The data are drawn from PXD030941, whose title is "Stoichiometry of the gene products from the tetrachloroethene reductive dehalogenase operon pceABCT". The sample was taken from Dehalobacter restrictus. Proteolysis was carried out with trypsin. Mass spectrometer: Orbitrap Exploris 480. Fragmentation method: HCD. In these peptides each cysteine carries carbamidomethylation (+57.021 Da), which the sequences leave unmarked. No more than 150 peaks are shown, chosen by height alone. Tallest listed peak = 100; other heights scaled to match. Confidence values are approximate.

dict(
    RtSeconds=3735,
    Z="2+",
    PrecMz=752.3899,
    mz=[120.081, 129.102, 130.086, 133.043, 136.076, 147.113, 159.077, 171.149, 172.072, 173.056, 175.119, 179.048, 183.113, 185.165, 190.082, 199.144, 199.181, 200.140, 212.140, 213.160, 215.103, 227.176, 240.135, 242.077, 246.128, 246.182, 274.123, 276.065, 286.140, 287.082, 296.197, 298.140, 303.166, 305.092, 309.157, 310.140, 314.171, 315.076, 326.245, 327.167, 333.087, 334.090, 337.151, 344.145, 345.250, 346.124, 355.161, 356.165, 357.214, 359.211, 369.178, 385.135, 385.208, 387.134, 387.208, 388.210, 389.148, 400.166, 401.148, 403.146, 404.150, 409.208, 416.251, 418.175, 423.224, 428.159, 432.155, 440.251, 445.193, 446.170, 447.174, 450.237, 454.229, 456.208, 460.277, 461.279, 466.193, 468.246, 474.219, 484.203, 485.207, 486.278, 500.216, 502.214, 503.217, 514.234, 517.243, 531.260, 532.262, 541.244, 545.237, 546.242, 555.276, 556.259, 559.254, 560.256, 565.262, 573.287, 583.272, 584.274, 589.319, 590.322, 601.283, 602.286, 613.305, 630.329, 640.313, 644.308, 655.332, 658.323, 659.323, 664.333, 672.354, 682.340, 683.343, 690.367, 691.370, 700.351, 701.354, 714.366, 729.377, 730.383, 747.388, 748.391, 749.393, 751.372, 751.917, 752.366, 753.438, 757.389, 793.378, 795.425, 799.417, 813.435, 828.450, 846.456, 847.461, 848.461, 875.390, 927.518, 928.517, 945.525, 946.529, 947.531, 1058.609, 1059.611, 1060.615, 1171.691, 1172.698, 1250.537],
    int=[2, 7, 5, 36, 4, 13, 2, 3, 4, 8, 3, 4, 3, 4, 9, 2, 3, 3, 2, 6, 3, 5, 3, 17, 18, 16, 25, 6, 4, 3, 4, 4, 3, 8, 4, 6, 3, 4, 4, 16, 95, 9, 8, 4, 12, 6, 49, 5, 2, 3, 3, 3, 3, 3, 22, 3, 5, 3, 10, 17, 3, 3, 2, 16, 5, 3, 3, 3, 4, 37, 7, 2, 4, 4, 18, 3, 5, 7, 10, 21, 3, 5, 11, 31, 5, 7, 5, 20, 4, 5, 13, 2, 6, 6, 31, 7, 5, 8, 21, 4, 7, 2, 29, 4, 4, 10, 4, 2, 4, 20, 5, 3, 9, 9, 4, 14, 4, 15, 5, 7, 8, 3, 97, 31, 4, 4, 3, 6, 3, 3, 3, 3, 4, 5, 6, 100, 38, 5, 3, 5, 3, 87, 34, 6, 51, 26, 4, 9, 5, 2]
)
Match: GDCLLVVGTEDVVK
Estimated confidence: near certain
Modifications: only the fixed ones | Formula: C64H110N16O23S | Theoretical neutral mass: 1502.7650 Da | Precursor mass error: +0.1 ppm | Cleavages seen: 12 of 13 | Source protein: DAK2 domain-containing protein (GQ588_05500, A0A857DFT1) | Organism: Dehalobacter restrictus | Order not shown by the fragments: G1-D2
Assignments:
y1-H2O	129.102
y1-NH3	130.086
imm(C(cam))	133.043
y1	147.113
int GT	159.077
int VV-CO	171.149
b2	173.056
int LV-CO	185.165
int VV	199.144
int LL-CO	199.181
int LV	213.160
int DV	215.103
int LL	227.176
int CL-CO	246.128
y2	246.182
int CL	274.123
int DC	276.065
a3	305.092
int DVV	314.171
b3-H2O	315.076
int LLV	326.245
b3	333.087
b3 iso1	334.090
int EDV	344.145
y3	345.250
int TED	346.124
int VVGT	357.214
int CLL	387.208
int CLL iso1	388.210
int DCL	389.148
int GTED	403.146
int GTED iso1	404.150
a4	418.175
b4-H2O	428.159
int TEDV	445.193
b4	446.170
b4 iso1	447.174
y4	460.277
y4 iso1	461.279
int CLLV	486.278
a5	531.260
a5 iso1	532.262
b5-H2O	541.244
b5	559.254
b5 iso1	560.256
y5	589.319
y5 iso1	590.322
a6	630.329
b6-H2O	640.313
b6	658.323
b6 iso1	659.323
y6-H2O	672.354
y6	690.367
y6 iso1	691.370
y7-H2O	729.377
y7-H2O iso1	730.383
y7	747.388
y7 iso1	748.391
y7 iso2	749.393
b7	757.389
y8-H2O	828.450
y8	846.456
y8 iso1	847.461
y8 iso2	848.461
y9-H2O	927.518
y9-H2O iso1	928.517
y9	945.525
y9 iso1	946.529
y9 iso2	947.531
y10	1058.609
y10 iso1	1059.611
y10 iso2	1060.615
y11	1171.691
y11 iso1	1172.698